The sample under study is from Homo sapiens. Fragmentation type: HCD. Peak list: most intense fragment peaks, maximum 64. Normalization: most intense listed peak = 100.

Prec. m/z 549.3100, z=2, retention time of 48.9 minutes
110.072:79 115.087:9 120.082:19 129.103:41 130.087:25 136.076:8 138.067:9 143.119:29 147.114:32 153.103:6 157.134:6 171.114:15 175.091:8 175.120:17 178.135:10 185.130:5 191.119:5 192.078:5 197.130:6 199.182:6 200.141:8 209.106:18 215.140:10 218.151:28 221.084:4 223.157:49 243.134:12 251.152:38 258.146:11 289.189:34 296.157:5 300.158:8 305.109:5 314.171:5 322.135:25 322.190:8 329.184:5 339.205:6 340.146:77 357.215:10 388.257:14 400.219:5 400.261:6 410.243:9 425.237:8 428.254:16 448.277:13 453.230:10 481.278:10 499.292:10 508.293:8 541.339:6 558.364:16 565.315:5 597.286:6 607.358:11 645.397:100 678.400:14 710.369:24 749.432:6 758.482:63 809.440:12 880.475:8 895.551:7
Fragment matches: {"147.114": "y1 +K", "218.151": "y2 +A", "289.189": "y3 +A", "388.257": "y4 +V", "558.364": "y6 +GL", "645.397": "y7 +S", "758.482": "y8 +I", "448.277": "y9^2 +H", "340.146": "b3 +MAH", "453.230": "b4 +I", "597.286": "b6 +SG", "710.369": "b7 +L", "809.440": "b8 +V", "880.475": "b9 +A", "129.103": "y1-18", "130.087": "y1-17", "200.141": "y2-18", "541.339": "y6-17", "322.135": "b3-18", "175.091": "a2", "425.237": "a4", "143.119": "int(GL-28)", "171.114": "int(GL)", "209.106": "int(AH)", "223.157": "int(HI-28)", "251.152": "int(HI)", "258.146": "int(ISG)", "322.190": "int(AHI)", "357.215": "int(SGLV)", "110.072": "Imm-H"}
Call: MAHISGLVAAK
Certainty: very likely, 90%
Modified residues: none
Elemental formula: C48H84N14O13S
Monoisotopic mass: 1096.6063 Da
Explained intensity: 74%
Cleavages seen: 9 of 10
Organism: Homo sapiens